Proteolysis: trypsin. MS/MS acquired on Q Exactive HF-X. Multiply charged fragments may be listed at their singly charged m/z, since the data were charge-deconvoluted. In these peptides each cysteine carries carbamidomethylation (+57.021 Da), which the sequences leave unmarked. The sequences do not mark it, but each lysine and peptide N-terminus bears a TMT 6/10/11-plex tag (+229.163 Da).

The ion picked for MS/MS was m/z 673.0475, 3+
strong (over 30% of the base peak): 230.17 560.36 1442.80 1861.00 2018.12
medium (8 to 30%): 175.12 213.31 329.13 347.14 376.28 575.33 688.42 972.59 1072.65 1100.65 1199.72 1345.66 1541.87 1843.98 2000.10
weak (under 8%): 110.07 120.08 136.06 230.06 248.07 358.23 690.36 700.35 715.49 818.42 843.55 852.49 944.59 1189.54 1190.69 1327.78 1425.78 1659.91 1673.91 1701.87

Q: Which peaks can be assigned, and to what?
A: 175.12 y1, 575.33 y5, 690.36 y6, 818.42 y7, 1659.91 y12, 358.23 b1, 715.49 b2, 843.55 b3, 972.59 b4, 1100.65 b5, 1199.72 b6, 1327.78 b7, 1442.80 b8, 1541.87 b9, 1425.78 b8-NH3, 944.59 a4, 1072.65 a5, 230.17 tag ion

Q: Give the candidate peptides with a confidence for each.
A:
1. QKQEQVQDVMLGR, 99%

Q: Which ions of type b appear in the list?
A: b1, b2, b3, b4, b5, b6, b7, b8 and b9.

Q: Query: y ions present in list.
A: y1, y5, y6, y7 and y12.

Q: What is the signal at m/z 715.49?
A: m/z 715.49 is b2: the first 2 residues (QK), charge 1+.

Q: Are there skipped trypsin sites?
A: After K2; 1 in total.